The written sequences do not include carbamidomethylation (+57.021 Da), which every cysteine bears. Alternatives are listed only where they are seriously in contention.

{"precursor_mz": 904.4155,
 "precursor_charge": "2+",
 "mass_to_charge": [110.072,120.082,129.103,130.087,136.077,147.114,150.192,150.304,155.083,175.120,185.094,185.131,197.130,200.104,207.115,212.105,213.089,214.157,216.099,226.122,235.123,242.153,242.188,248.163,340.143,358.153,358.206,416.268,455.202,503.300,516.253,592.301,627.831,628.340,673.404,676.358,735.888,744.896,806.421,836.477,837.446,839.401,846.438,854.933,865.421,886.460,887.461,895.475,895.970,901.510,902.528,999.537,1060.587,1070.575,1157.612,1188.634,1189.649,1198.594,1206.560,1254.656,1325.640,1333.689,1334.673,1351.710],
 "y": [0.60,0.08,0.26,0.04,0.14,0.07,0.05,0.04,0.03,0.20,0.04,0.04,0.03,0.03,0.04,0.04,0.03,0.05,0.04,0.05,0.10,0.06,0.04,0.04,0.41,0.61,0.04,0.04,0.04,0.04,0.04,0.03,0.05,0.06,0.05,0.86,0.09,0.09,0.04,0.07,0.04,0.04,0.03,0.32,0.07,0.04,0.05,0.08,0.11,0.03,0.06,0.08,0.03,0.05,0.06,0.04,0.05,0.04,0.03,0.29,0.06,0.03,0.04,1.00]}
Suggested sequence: unidentified

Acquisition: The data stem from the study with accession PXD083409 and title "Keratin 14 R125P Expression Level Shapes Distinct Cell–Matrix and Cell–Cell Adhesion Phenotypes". The sample under study is from Homo sapiens. Recorded for this sample: material: integrin adhesion complexes from keratinocytes; time: 72 h culture; extract: DTBP-crosslinked integrin adhesion complex isolation, in-gel trypsin digestion. Proteins were subjected to digestion with trypsin. Mass spectrometer: Q Exactive HF.